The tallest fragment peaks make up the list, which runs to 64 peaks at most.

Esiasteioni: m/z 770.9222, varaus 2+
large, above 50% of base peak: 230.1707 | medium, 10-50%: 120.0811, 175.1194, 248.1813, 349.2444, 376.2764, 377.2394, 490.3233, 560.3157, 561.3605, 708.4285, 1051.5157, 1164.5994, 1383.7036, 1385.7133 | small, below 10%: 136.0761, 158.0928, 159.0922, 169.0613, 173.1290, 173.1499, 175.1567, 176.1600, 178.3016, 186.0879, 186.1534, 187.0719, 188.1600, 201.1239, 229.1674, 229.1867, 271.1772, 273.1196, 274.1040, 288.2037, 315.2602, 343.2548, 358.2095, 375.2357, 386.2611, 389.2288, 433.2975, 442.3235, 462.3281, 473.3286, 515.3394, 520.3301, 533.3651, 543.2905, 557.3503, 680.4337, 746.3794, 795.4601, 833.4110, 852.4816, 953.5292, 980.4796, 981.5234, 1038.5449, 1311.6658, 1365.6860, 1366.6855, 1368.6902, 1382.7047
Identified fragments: y1 at 175.1194; y2 at 288.2037; y3 at 375.2357; y5 at 560.3157; y7 at 746.3794; y8 at 833.4110; y9 at 980.4796; y10 at 1051.5157; y11 at 1164.5994; b1 at 377.2394; b2 at 490.3233; b3 at 561.3605; b4 at 708.4285; b5 at 795.4601; b6 at 852.4816; b7 at 981.5234; b8 at 1038.5449; y1-NH3 at 158.0928; y2-NH3 at 271.1772; y3-NH3 at 358.2095; y5-NH3 at 543.2905; a1 at 349.2444; a2 at 462.3281; a3 at 533.3651; a4 at 680.4337; a7 at 953.5292; internal-GE-H2O at 169.0613; internal-SL-CO at 173.1290; internal-GQ at 186.0879; internal-GE at 187.0719; internal-SL at 201.1239; internal-GQS at 273.1196; internal-SGE at 274.1040; F immonium at 120.0811; intact tag at 230.1707
Candidate peptides:
  (+229.16)-FIAFSGEGQSLR: 99%
PTMs: a TMT 6/10/11-plex tag on the N-terminus
Elemental formula: C67[13C]4H110N17[15N]O20
Calculated mass: 1539.8248 Da
Precursor mass error: +3.3 ppm
Bonds covered: 11 of 11
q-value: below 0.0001
From protein: Ubiquitin recognition factor in ER-associated degradation protein 1 (Ufd1, P70362)
Protein positions: 290-301
Precursor neutral mass: 1539.830 Da
Residues whose order the peaks leave open: none

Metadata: The sample derives from Mus musculus. Recorded for this sample: material: spinal cord, Triton X-100 insoluble fraction; extract: 0.5% Triton X-100 insoluble fraction. Enzymatic digestion was performed using trypsin. Data were collected on Orbitrap Fusion Lumos.